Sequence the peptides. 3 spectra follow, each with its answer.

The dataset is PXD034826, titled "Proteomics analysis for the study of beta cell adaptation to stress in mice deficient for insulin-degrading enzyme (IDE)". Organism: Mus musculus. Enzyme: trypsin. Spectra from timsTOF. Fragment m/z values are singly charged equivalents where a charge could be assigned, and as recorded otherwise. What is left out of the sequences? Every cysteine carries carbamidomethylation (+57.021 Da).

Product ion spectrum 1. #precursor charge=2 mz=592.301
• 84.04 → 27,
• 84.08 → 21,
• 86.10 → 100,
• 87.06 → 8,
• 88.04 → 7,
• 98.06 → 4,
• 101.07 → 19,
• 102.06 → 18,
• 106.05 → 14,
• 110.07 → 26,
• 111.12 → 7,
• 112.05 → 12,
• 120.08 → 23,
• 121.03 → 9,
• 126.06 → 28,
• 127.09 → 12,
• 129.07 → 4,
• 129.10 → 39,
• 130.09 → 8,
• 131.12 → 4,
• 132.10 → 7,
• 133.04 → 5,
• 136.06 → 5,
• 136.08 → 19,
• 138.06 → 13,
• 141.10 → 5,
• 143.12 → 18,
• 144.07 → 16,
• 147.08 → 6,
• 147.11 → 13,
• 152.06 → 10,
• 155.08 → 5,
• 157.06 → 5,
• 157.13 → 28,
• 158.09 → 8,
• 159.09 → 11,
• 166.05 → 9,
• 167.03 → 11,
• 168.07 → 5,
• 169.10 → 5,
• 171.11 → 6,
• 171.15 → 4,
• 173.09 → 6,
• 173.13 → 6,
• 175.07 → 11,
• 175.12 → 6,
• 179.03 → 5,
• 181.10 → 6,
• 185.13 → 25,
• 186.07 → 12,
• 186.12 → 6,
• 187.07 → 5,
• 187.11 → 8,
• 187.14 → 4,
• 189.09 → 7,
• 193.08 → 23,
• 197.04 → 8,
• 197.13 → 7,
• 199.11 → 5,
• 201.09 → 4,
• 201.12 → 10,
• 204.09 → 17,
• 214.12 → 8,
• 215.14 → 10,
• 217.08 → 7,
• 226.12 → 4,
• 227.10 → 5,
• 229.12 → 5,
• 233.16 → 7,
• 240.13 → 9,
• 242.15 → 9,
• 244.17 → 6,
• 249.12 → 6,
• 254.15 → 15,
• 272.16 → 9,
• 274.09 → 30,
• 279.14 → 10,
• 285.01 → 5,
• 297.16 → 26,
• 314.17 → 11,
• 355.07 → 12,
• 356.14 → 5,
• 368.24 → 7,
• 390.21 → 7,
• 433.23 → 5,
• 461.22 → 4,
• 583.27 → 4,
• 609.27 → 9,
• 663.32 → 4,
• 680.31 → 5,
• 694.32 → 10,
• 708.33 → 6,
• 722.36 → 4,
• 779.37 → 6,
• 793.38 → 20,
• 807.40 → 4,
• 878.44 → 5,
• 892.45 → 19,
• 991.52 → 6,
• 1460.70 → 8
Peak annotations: 84.04 -> E-H2O immonium, 86.10 -> L/I immonium, 88.04 -> y1-H2O, 102.06 -> E immonium, 106.05 -> y1, 110.07 -> H immonium, 157.13 -> a2, 175.07 -> y2-H2O, 185.13 -> b2, 193.08 -> y2, 314.17 -> b3, 694.32 -> b7, 793.38 -> b8, 892.45 -> b9, 991.52 -> b10
Proposed sequence: LAEDGAHVVVSS, 99%

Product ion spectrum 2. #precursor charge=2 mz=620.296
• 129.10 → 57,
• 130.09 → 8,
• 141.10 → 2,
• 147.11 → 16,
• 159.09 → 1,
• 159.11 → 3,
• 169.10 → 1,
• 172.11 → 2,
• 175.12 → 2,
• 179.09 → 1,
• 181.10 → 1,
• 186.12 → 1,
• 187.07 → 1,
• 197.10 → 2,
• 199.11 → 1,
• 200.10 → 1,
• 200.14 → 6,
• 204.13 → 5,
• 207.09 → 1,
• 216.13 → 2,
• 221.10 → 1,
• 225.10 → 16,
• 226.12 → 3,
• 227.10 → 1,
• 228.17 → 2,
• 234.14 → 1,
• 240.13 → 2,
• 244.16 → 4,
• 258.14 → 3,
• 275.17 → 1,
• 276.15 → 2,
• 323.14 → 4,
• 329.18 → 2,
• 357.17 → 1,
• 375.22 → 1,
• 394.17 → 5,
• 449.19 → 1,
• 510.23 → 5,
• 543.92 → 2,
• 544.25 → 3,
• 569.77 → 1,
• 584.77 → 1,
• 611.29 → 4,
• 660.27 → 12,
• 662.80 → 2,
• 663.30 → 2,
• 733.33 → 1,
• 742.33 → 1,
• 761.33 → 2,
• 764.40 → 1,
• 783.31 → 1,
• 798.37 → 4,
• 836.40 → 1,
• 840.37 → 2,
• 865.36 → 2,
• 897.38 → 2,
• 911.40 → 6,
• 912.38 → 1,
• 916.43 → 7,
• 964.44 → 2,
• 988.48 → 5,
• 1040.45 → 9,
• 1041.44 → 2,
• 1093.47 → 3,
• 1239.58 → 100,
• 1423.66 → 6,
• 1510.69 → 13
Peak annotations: 129.10 -> y1-H2O, 130.09 -> y1-NH3, 147.11 -> y1, 200.14 -> b2, 258.14 -> y2-H2O, 276.15 -> y2, 329.18 -> b3, 375.22 -> y3, 584.77 -> y10^2+, 611.29 -> p-H2O^2+, 840.37 -> y7, 865.36 -> b8, 911.40 -> y8, 964.44 -> b9, 1040.45 -> y9, 1093.47 -> b10, 1239.58 -> p
Proposed sequence: AKEAAEQDVEK with a sodium ion in place of a proton (+21.982 Da); the site is not settled, 90%

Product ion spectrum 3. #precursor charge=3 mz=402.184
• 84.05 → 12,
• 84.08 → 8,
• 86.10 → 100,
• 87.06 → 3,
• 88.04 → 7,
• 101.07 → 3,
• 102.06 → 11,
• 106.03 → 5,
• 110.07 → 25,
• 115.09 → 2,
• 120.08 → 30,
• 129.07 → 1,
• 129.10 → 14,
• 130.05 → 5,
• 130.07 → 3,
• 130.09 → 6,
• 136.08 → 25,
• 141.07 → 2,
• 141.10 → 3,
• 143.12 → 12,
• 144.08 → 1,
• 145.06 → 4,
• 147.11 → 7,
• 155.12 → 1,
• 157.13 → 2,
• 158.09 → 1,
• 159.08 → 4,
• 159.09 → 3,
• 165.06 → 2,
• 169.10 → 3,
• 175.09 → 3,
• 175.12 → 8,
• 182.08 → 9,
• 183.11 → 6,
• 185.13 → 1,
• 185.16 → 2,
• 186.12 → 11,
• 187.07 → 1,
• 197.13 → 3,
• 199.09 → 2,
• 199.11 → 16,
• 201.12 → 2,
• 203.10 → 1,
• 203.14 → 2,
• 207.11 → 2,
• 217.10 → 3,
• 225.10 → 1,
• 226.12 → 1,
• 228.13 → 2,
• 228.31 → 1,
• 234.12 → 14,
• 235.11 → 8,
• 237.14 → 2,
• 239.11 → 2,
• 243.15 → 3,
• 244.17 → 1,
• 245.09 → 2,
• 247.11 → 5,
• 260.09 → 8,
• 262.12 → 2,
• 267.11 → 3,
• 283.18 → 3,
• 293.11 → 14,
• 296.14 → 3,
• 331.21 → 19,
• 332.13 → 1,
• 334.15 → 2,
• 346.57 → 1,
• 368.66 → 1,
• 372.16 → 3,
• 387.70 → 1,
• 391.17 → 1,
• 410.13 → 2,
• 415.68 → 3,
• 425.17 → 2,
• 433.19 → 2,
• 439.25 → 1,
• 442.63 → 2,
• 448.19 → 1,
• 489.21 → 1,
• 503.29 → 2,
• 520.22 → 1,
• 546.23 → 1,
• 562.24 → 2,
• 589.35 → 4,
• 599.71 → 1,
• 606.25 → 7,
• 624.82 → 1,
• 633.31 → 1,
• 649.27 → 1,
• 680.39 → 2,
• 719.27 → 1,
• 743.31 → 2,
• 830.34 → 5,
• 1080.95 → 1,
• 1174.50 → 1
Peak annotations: 84.05 -> E-H2O immonium, 86.10 -> L/I immonium, 87.06 -> N immonium, 102.06 -> E immonium, 110.07 -> H immonium, 120.08 -> F immonium, 136.08 -> Y immonium, 141.07 -> internal GT-H2O, 159.08 -> internal GT, 182.08 -> y1, 207.11 -> internal FS-CO, 217.10 -> internal FS-H2O, 225.10 -> internal SH, 228.13 -> b2, 234.12 -> internal NF-CO, 235.11 -> internal FS, 239.11 -> internal TH, 262.12 -> internal NF, 267.11 -> internal HE, 293.11 -> y2-H2O, 296.14 -> internal HGT, 372.16 -> y6^2+, 415.68 -> y7^2+, 448.19 -> y3, 489.21 -> y8^2+, 546.23 -> y9^2+, 606.25 -> y5, 743.31 -> y6, 830.34 -> y7
Proposed sequence: LNFSHGTHEY, 95%